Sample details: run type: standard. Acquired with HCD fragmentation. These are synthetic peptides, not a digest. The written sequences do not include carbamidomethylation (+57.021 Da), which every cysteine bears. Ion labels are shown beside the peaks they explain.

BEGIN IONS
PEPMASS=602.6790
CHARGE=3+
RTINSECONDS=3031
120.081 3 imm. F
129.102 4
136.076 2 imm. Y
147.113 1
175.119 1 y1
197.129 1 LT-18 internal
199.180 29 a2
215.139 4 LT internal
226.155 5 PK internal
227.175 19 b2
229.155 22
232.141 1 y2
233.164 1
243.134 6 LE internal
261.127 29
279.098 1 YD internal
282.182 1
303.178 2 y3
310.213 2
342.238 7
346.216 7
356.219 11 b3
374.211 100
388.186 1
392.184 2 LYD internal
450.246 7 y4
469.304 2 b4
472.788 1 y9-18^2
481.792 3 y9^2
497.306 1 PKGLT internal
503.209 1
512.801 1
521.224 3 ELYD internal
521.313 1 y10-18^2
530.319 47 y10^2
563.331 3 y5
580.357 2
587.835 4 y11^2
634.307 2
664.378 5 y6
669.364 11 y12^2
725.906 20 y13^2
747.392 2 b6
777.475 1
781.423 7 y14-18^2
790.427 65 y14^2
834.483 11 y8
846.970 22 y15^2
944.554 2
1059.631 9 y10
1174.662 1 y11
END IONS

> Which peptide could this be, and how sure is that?
ILELYDPKGLTIFAGR
Estimated probability: 0.99